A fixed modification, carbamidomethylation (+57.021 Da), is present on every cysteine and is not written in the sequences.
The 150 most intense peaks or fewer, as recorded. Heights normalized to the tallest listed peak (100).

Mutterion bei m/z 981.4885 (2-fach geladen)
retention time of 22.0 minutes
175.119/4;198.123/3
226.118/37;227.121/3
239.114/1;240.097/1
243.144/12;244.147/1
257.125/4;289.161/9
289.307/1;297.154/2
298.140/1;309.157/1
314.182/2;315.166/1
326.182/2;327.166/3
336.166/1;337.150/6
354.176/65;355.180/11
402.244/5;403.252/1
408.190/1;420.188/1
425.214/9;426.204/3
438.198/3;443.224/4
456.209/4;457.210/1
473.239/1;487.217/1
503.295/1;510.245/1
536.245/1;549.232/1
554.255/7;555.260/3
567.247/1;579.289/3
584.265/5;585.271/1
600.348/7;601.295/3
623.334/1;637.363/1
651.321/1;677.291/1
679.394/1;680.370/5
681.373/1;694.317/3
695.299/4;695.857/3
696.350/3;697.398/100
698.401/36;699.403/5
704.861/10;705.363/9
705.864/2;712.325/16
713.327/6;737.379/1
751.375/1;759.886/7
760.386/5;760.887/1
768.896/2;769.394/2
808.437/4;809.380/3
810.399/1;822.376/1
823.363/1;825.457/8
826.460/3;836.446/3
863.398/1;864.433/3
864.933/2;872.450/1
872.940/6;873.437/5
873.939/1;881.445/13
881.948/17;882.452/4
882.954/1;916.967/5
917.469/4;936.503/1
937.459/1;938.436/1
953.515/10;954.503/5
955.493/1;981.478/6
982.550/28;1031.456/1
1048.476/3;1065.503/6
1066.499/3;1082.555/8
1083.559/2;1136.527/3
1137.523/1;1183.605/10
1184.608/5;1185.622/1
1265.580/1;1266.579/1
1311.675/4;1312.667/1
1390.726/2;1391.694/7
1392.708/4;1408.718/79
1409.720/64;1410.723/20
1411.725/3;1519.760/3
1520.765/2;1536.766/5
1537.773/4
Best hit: (ac)-SAPQQPQTEQQPPTLNR
Conf.: 0.99
Lower-ranked matches: none
Modifications: acetylation on the N-terminus | Elemental formula: C82H132N26O30 | Monoisotopic mass: 1960.9603 Da | Precursor error: +1.1 ppm | Intensity explained: 85% | Bonds covered: 16 of 16 | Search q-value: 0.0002 | Stretches of unproven order: none
Fragment matches: y1 +R = 175.119 | y2 +N = 289.161 | y3 +L = 402.244 | y4 +T = 503.295 | y5 +P = 600.348 | y6 +P = 697.398 | y7 +Q = 825.457 | y8 +Q = 953.515 | y9 +E = 1082.555 | y10 +T = 1183.605 | y11 +Q = 1311.675 | y12 +P = 1408.718 | y12++ = 704.861 | y13 +Q = 1536.766 | y13++ = 768.896 | y15++ +PQ = 881.445 | y16++ +A = 916.967 | b3 +(ac)-SAP = 298.140 | b4 +Q = 426.204 | b5 +Q = 554.255 | b11 = 1265.580 | y6-H2O = 679.394 | y6-NH3 = 680.370 | y7-NH3 = 808.437 | y8-NH3 = 936.503 | y12-H2O = 1390.726 | y12-NH3 = 1391.694 | y12-H2O++ = 695.857 | y12-NH3++ = 696.350 | y13-NH3 = 1519.760 | y13-H2O++ = 759.886 | y15-H2O++ = 872.450 | y15-NH3++ = 872.940 | b4-H2O = 408.190 | b5-H2O = 536.245 | b8-NH3 = 863.398 | int. PQ-CO = 198.123 | int. PQ = 226.118 | int. QQ = 257.125 | int. APQ = 297.154 | int. PQT-H2O = 309.157 | int. PQT = 327.166 | int. PQQ = 354.176 | int. APQQ = 425.214 | int. PQTE = 456.209 | int. QTEQ = 487.217 | int. PQQPQ = 579.289 | int. PQTEQ = 584.265 | int. PQTEQQ = 712.325 | int. PQ isotope = 227.121 | int. PQQ isotope = 355.180 | y3 isotope = 403.252 | int. PQTE isotope = 457.210 | b5 isotope = 555.260 | int. PQTEQ isotope = 585.271 | y6-NH3 isotope = 681.373 | y6 isotope = 698.401 | y6 2nd isotope = 699.403 | y12++ isotope = 705.363 | y12++ 2nd isotope = 705.864 | int. PQTEQQ isotope = 713.327 | y13-H2O++ isotope = 760.386 | y13-H2O++ 2nd isotope = 760.887 | y13++ isotope = 769.394 | y7 isotope = 826.460 | y15-NH3++ isotope = 873.437 | y15-NH3++ 2nd isotope = 873.939 | y15++ isotope = 881.948 | y15++ 2nd isotope = 882.452 | y15++ 3rd isotope = 882.954 | y16++ isotope = 917.469 | y9 isotope = 1083.559 | y10 isotope = 1184.608 | b11 isotope = 1266.579 | y11 isotope = 1312.667 | y12-NH3 isotope = 1392.708 | y12 isotope = 1409.720 | y12 2nd isotope = 1410.723 | y12 3rd isotope = 1411.725 | y13-NH3 isotope = 1520.765 | y13 isotope = 1537.773

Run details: Salivary glands of four mature females per species dissected, sonicated in extraction buffer, centrifuged; reduced, alkylated, 2D Clean-Up Kit, in-solution trypsin digestion; nanoLC-ESI Q Exactive Plus, positive mode. Digestion protease: trypsin. The mass spectrometer was Q Exactive Plus.